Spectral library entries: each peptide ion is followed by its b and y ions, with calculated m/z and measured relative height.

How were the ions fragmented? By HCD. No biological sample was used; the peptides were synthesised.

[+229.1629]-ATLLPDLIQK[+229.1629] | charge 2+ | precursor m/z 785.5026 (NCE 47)
[
301.207 (Intensität 0.600) [b1]
376.276 (Intensität 0.240) [y1]
402.255 (Intensität 1.000) [b2]
504.334 (Intensität 0.180) [y2]
515.339 (Intensität 0.500) [b3]
617.418 (Intensität 0.050) [y3]
628.423 (Intensität 0.170) [b4]
730.502 (Intensität 0.050) [y4]
840.503 (Intensität 0.090) [b6]
845.529 (Intensität 0.010) [y5]
942.582 (Intensität 0.060) [y6]
953.587 (Intensität 0.010) [b7]
]

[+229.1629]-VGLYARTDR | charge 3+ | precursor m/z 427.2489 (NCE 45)
[
175.119 (Intensität 0.780) [y1]
290.146 (Intensität 0.080) [y2]
309.670 (Intensität 0.010) [y5++]
329.239 (Intensität 0.300) [b1]
386.260 (Intensität 1.000) [b2]
391.194 (Intensität 0.170) [y3]
476.254 (Intensität 0.040) [y8++]
499.344 (Intensität 0.360) [b3]
662.407 (Intensität 0.060) [b4]
733.445 (Intensität 0.010) [b5]
951.501 (Intensität 0.010) [y8]
]

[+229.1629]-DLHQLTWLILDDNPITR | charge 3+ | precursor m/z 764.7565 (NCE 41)
[
175.119 (Intensität 0.130) [y1]
276.167 (Intensität 0.030) [y2]
298.174 (Intensität 0.150) [b3++]
345.197 (Intensität 0.220) [b1]
362.203 (Intensität 1.000) [b4++]
418.745 (Intensität 0.230) [b5++]
458.281 (Intensität 0.320) [b2]
469.269 (Intensität 0.260) [b6++]
486.303 (Intensität 0.140) [y4]
562.309 (Intensität 0.040) [b7++]
595.340 (Intensität 0.560) [b3]
600.346 (Intensität 0.430) [y5]
618.851 (Intensität 0.010) [b8++]
715.373 (Intensität 0.160) [y6]
723.399 (Intensität 0.130) [b4]
830.400 (Intensität 0.110) [y7]
836.483 (Intensität 0.040) [b5]
937.530 (Intensität 0.030) [b6]
943.484 (Intensität 0.160) [y8]
1056.568 (Intensität 0.120) [y9]
1169.652 (Intensität 0.070) [y10]
1355.732 (Intensität 0.020) [y11]
1456.779 (Intensität 0.010) [y12]
]

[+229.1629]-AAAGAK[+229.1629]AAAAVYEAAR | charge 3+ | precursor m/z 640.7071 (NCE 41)
[
175.119 (Intensität 1.000) [y1]
246.156 (Intensität 0.040) [y2]
301.207 (Intensität 0.270) [b1]
317.193 (Intensität 0.300) [y3]
372.244 (Intensität 0.230) [b2]
443.282 (Intensität 0.150) [b3]
446.236 (Intensität 0.050) [y4]
464.803 (Intensität 0.130) [b6++]
500.321 (Intensität 0.250) [b7++]
535.840 (Intensität 0.270) [b8++]
571.358 (Intensität 0.510) [b9++]
606.877 (Intensität 0.700) [b10++]
609.299 (Intensität 0.080) [y5]
656.411 (Intensität 0.360) [b11++]
675.391 (Intensität 0.030) [y11++]
708.367 (Intensität 0.090) [y6]
710.909 (Intensität 0.040) [y12++]
737.943 (Intensität 0.090) [b12++]
739.420 (Intensität 0.090) [y13++]
774.938 (Intensität 0.050) [y14++]
779.405 (Intensität 0.090) [y7]
802.464 (Intensität 0.120) [b13++]
810.457 (Intensität 0.070) [y15++]
837.983 (Intensität 0.040) [b14++]
850.442 (Intensität 0.100) [y8]
873.501 (Intensität 0.040) [b15++]
921.479 (Intensität 0.130) [y9]
992.516 (Intensität 0.130) [y10]
]

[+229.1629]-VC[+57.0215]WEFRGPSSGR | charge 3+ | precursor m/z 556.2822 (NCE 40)
[
175.119 (Intensität 0.440) [y1]
232.140 (Intensität 0.070) [y2]
252.132 (Intensität 0.070) [y5++]
319.172 (Intensität 0.120) [y3]
329.239 (Intensität 0.350) [b1]
358.694 (Intensität 0.030) [y7++]
406.204 (Intensität 0.170) [y4]
432.228 (Intensität 0.860) [y8++]
489.269 (Intensität 0.680) [b2]
496.749 (Intensität 0.030) [y9++]
503.257 (Intensität 0.340) [y5]
554.284 (Intensität 0.130) [b6++]
560.279 (Intensität 1.000) [y6]
589.789 (Intensität 0.090) [y10++]
669.804 (Intensität 0.230) [y11++]
674.837 (Intensität 0.100) [b9++]
675.349 (Intensität 0.480) [b3]
718.353 (Intensität 0.070) [b10++]
804.391 (Intensität 0.620) [b4]
863.448 (Intensität 0.030) [y8]
951.460 (Intensität 0.090) [b5]
]

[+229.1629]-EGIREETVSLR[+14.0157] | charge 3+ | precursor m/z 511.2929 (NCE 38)
[
189.135 (Intensität 1.000) [y1]
244.663 (Intensität 0.010) [y4++]
302.219 (Intensität 0.090) [y2]
343.213 (Intensität 0.290) [b4++]
359.213 (Intensität 0.150) [b1]
389.251 (Intensität 0.390) [y3]
407.735 (Intensität 0.110) [b5++]
416.234 (Intensität 0.320) [b2]
472.256 (Intensität 0.270) [b6++]
488.319 (Intensität 0.300) [y4]
502.280 (Intensität 0.030) [y8++]
522.780 (Intensität 0.180) [b7++]
529.318 (Intensität 0.300) [b3]
558.822 (Intensität 0.060) [y9++]
572.314 (Intensität 0.180) [b8++]
587.333 (Intensität 0.320) [y10++]
589.367 (Intensität 0.380) [y5]
615.830 (Intensität 0.510) [b9++]
672.372 (Intensität 0.140) [b10++]
718.409 (Intensität 0.150) [y6]
847.452 (Intensität 0.130) [y7]
1230.653 (Intensität 0.030) [b9]
]